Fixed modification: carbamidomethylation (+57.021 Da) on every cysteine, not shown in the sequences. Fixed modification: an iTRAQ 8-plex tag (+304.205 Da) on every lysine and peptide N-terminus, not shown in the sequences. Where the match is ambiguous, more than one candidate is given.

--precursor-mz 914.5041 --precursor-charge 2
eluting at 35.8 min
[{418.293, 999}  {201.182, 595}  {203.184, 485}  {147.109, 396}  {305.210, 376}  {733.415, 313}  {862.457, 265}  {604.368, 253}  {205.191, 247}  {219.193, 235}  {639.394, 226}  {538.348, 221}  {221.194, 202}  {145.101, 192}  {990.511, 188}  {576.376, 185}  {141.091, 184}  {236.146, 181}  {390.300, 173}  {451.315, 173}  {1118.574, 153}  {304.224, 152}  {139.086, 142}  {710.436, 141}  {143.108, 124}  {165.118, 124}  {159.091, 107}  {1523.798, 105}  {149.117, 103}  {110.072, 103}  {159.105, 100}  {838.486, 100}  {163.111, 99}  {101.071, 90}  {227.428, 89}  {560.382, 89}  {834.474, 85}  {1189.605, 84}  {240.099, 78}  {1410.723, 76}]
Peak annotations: 451.315: y_1 +K, 538.348: y_2 +S, 639.394: y_3 +T, 710.436: y_4 +A, 838.486: y_5 +Q, 1410.723: y_9, 418.293: b_1 +L, 604.368: b_2 +W, 733.415: b_3 +E, 862.457: b_4 +E, 990.511: b_5 +Q, 1118.574: b_6 +Q, 1189.605: b_7 +A, 390.300: a_1, 576.376: a_2, 101.071: immonium Q, 159.091: immonium W, 305.210: whole tag
Best candidate: LWEEQQATSK
Probability correct: 99%
Chemical formula: C67[13C]14H130N20[15N]2O25; Calculated mass: 1826.9988 Da; Intensity explained: 50%; Bonds covered: 9 of 9; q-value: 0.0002; Precursor neutral mass: 1826.994 Da

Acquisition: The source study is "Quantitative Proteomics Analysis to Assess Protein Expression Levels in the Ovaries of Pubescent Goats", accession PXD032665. The sample was sourced from Capra hircus. Experimental condition: strain: Anhui white goat; material: ovary; itraq mix: prepubertal and pubertal ovaries. Enzyme used for proteolysis: trypsin. Note that the instrument was Q Exactive HF.